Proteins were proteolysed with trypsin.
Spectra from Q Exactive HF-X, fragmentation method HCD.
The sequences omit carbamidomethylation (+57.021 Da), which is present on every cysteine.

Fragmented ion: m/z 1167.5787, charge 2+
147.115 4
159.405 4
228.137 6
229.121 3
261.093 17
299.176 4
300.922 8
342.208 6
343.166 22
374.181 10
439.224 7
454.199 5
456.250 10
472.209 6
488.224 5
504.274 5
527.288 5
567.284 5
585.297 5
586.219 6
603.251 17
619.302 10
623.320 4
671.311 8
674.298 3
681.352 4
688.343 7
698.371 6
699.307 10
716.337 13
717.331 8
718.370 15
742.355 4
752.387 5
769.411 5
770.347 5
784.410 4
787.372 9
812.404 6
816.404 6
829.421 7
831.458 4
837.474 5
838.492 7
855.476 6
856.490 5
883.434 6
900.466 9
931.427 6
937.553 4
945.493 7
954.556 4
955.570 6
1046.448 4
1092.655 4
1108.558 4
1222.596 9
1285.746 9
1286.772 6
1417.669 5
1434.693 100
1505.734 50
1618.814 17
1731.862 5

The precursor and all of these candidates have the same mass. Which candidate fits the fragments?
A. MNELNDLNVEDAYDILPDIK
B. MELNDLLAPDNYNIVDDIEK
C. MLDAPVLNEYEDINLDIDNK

B (MELNDLLAPDNYNIVDDIEK). Matched ions (b and y): 2 for A, 18 for B and 1 for C.

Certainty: confident
Peak annotations:
ion	m/z
y1	147.115
internal LN	228.137
internal DL	229.121
b2	261.093
internal DLL	342.208
internal LND	343.166
b3	374.181
internal LNDL	456.250
internal ELND	472.209
b4	488.224
y4	504.274
b5-NH3	586.219
b5	603.251
y5	619.302
a6	688.343
b6-NH3	699.307
b6	716.337
internal PDNYNI	717.331
y6	718.370
b7-NH3	812.404
b7	829.421
y7	831.458
b8-NH3	883.434
b8	900.466
y8	945.493
y9	1108.558
y10	1222.596
y12-NH3	1417.669
y12	1434.693
y13	1505.734
y14	1618.814